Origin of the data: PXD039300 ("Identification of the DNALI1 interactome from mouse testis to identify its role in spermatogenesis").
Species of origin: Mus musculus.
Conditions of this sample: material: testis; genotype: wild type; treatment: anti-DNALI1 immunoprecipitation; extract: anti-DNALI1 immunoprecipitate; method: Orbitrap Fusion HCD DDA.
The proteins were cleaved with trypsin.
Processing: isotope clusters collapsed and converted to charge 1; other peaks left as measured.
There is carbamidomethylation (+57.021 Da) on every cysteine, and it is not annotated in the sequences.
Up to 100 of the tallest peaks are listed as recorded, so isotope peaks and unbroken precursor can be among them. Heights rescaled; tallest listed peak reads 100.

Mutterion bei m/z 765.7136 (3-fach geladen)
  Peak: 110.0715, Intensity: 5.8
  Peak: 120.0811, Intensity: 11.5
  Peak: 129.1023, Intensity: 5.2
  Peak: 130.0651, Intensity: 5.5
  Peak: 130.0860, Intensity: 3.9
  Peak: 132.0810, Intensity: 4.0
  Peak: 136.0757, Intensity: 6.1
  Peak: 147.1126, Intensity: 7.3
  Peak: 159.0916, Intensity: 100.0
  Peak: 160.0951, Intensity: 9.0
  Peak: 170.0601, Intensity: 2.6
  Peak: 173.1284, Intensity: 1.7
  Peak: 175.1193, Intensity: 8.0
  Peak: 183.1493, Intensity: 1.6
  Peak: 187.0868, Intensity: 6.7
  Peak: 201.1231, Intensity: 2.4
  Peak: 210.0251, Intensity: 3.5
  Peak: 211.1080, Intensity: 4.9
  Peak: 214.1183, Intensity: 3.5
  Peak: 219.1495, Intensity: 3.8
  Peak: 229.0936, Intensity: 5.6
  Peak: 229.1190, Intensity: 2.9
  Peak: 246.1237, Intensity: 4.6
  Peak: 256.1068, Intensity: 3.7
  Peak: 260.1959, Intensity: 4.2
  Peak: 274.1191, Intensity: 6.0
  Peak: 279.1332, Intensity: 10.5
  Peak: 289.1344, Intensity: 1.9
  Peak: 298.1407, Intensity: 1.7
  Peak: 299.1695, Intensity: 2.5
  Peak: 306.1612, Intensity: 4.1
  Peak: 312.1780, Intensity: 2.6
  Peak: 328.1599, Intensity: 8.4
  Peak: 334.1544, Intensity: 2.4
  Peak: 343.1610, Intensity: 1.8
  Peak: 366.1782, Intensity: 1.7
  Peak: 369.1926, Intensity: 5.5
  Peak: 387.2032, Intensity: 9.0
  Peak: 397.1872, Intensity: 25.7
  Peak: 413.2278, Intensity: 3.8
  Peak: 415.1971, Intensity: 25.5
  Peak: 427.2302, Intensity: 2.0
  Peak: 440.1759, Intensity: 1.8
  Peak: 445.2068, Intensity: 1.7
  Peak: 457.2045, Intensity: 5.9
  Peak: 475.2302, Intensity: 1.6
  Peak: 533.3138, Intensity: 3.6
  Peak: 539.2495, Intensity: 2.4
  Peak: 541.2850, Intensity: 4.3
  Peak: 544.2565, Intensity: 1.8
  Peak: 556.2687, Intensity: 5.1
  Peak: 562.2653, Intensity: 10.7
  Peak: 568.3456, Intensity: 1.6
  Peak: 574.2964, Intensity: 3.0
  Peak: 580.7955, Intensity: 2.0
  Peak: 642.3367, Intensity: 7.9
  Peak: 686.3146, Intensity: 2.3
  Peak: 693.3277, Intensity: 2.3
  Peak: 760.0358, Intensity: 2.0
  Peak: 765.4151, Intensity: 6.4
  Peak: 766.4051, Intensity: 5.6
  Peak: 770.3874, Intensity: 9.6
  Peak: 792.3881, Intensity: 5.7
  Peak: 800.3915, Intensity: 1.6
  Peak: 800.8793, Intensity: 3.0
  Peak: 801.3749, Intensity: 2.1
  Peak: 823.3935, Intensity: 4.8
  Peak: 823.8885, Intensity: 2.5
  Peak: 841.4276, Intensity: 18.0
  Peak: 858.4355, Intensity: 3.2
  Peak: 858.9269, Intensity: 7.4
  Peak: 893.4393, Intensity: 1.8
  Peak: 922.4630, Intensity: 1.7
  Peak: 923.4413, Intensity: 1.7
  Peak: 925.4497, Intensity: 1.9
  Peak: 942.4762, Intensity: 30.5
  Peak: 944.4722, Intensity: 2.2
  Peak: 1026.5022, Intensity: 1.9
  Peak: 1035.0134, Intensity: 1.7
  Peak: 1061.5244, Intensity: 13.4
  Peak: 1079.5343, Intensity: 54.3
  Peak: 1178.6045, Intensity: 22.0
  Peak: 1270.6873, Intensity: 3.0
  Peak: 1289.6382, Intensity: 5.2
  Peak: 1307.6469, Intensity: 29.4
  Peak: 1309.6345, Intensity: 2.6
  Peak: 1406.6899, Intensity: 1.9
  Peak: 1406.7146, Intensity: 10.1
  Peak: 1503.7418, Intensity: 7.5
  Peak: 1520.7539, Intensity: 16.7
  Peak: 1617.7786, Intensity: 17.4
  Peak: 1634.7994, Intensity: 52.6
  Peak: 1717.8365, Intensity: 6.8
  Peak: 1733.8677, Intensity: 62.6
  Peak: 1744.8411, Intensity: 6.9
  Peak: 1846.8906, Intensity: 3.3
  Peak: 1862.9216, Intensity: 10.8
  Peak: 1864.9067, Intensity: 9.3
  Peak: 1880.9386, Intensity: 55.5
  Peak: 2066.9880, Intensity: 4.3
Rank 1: [+27.9949]-ISWFVNNVEVHTAQTQTHR
Est. probability: 60%
Other candidates: IS[+27.9949]WFVNNVEVHTAQTQTHR (25%)
The doubt is over which residue is modified.
Interpreted peaks (first sequence): 110.0715 is imm H, 120.0811 is imm F, 159.0916 is imm W, 160.0951 is imm W M+1, 175.1193 is y1, 201.1231 is a2, 211.1080 is b2-H2O, 214.1183 is internal-VN, 229.0936 is internal-NN, 229.1190 is b2, 246.1237 is internal-SW-CO, 256.1068 is internal-SW-H2O, 274.1191 is internal-SW, 306.1612 is internal-WF-CO, 312.1780 is y2, 328.1599 is internal-VNN, 334.1544 is internal-WF, 343.1610 is internal-NVE, 366.1782 is internal-EVH, 387.2032 is a3, 397.1872 is b3-H2O, 413.2278 is y3, 415.1971 is b3, 427.2302 is internal-VNNV, 457.2045 is internal-NNVE, 475.2302 is internal-FVNN, 541.2850 is y4, 544.2565 is b4-H2O, 562.2653 is b4, 580.7955 is y10-H2O²⁺, 642.3367 is y5, 760.0358 is prec-NH3³⁺, 770.3874 is y6, 841.4276 is y7, 858.4355 is y15-H2O²⁺, 858.9269 is y15-NH3²⁺, 925.4497 is y8-NH3, 942.4762 is y8, 1061.5244 is y9-H2O, 1079.5343 is y9, 1178.6045 is y10, 1289.6382 is y11-H2O, 1307.6469 is y11, 1406.7146 is y12, 1503.7418 is y13-NH3, 1520.7539 is y13, 1617.7786 is y14-NH3, 1634.7994 is y14, 1733.8677 is y15, 1862.9216 is y16-H2O, 1864.9067 is b16-H2O, 1880.9386 is y16